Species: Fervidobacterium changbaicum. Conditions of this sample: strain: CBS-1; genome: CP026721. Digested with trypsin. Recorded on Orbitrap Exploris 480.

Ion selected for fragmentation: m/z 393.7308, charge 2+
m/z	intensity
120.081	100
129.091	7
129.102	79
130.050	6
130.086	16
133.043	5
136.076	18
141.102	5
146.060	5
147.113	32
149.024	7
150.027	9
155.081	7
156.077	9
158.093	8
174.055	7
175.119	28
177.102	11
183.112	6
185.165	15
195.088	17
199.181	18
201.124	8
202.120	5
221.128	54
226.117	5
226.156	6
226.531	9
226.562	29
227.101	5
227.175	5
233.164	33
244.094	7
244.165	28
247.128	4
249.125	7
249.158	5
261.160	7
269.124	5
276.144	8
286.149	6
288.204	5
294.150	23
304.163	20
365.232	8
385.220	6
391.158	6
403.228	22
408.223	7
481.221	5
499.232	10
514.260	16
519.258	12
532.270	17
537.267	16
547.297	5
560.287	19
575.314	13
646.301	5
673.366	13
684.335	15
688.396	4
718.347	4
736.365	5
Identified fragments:
y1-H2O: 129.102
y1: 147.113
y2: 244.165
y6: 560.287
a2: 199.181
y1-NH3: 130.086
y7: 673.366
y2-H2O: 226.156
prec-NH3++: 385.220
b2: 227.175
Candidates:
  ILAGGMPK 90%
Mods: none; Calculated monoisotopic mass: 785.4469 Da; Cleavages seen: 4 of 7; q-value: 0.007